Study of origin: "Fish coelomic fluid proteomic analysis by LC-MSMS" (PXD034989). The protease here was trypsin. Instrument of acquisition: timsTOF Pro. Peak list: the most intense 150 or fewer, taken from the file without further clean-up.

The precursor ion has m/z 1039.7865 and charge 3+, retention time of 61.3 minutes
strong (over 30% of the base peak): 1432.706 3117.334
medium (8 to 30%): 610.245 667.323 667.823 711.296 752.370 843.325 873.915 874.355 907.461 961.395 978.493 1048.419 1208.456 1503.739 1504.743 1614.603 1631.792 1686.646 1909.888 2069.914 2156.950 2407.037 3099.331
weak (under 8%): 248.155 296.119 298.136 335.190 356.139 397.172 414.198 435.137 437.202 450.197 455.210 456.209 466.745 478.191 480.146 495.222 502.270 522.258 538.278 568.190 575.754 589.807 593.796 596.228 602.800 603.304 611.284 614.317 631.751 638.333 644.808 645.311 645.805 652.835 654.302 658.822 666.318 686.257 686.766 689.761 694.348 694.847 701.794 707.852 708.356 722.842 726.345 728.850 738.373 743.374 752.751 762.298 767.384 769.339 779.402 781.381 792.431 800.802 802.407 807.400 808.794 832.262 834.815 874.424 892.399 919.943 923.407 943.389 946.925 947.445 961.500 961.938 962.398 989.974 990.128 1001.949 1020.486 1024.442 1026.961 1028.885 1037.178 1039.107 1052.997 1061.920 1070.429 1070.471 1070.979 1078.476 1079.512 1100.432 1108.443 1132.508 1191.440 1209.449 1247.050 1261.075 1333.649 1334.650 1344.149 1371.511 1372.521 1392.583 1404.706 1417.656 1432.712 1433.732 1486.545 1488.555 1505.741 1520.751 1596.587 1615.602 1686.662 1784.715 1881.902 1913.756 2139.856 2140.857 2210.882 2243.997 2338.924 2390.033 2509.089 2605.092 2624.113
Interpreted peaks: y2 248.155; y3 335.190; VAQD internal 414.198; PEEV internal 455.210; PEEV internal 13C 456.209; y4-NH3 478.191; y4 495.222; b10++ 538.278; b11-H2O++ 593.796; b11++ 602.800; b11++ 13C 603.304; y5 610.245; b6 666.318; b12++ 667.323; b12++ 13C 667.823; y11++ 686.257; b13-H2O++ 707.852; b13-H2O++ 13C 708.356; y6 711.296; b14-H2O++ 743.374; b14++ 752.370; b7 779.402; b15-H2O++ 807.400; y14-NH3++ 834.815; y14++ 843.325; b16++ 873.915; y7 874.355; b16++ 13C 874.424; b8 907.461; y8-H2O 943.389; b17-NH3++ 946.925; y8 961.395; y8 13C 962.398; b9 978.493; b18-NH3++ 1026.961; y9 1048.419; y18-NH3++ 1061.920; y18++ 1070.429; b19-NH3++ 1070.471; b19-NH3++ 13C 1070.979; y10-NH3 1191.440; y10 1208.456; y10 13C 1209.449; b12 1333.649; b12 13C 1334.650; y11 1371.511; a13 1404.706; b13 1432.706; y12 1486.545; b14 1503.739; b14 13C 1504.743; b14 13C2 1505.741; y13-H2O 1596.587; y13 1614.603; y13 13C 1615.602; b15 1631.792; y15 1784.715; a17 1881.902; b17 1909.888; y16 1913.756; b18 2069.914; y18 2139.856; y18 13C 2140.857; b19 2156.950; y19 2210.882; b20 2243.997; y20 2338.924; b21-NH3 2390.033; b21 2407.037; b23-H2O 2605.092; parent 3117.334
Match: GETQLHIQAPEEVAQDYC[Carbamidomethyl]SSYTDC[Carbamidomethyl]STK
Confidence: 99%
PTMs: carbamidomethylation on C18 and carbamidomethylation on C24
Molecular formula: C129H197N35O51S2
Error: +1.2 ppm
Intensity explained: 81%
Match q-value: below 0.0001
Stretches of unproven order: G1-H6, T26-K27